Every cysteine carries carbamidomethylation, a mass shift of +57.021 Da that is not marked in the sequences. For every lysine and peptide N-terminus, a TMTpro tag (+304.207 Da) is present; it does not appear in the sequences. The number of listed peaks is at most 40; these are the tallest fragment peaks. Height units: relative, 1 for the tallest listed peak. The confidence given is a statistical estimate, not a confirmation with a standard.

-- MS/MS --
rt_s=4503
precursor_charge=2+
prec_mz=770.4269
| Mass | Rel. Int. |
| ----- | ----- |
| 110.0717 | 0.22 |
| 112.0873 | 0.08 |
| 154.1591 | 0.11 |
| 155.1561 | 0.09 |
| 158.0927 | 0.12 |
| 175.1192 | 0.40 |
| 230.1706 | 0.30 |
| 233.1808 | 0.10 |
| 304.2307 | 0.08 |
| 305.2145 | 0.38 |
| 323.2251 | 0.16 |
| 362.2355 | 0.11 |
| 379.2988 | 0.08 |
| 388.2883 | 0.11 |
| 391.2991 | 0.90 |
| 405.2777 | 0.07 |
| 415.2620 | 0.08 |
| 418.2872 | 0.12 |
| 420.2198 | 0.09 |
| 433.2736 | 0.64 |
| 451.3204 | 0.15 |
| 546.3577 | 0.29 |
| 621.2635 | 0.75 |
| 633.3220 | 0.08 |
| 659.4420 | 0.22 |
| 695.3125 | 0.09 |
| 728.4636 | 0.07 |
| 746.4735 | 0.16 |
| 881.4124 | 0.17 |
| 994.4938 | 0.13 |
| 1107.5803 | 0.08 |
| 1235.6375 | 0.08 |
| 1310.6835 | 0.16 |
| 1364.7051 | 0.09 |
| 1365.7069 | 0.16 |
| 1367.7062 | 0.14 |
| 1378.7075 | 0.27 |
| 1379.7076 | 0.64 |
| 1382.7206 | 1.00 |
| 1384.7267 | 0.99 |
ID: GALLSVGW(diox)STGR - highly likely
Chemical formula: C61[13C]7H111N17[15N]2O21
Calculated monoisotopic mass: 1538.8377 Da
Error: +1.0 ppm
Explained intensity: 39%
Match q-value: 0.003
Protein's organism: Homo sapiens
Observed mass: 1538.839 Da
Residues whose order the peaks leave open: G7-W8, S9-G11
Peak identities: 621.2635: y5-NH3, 433.2736: b2, 175.1192: y1, 305.2145: tag ion, 546.3577: b3, 659.4420: b4, 881.4124: y8, 746.4735: b5, 994.4938: y9, 158.0927: y1-NH3, 362.2355: b1, 695.3125: y6, 420.2198: y4, 415.2620: b2-H2O, 112.0873: imm. R-NH3, 1107.5803: y10, 405.2777: a2, 728.4636: b5-H2O

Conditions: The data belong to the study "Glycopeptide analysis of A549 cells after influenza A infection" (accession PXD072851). Sample conditions: organism: Homo sapiens; influenza A virus; strain: A549; material: cells; fraction: F14. The protein sample was treated with trypsin for digestion. Which fragmentation method? HCD.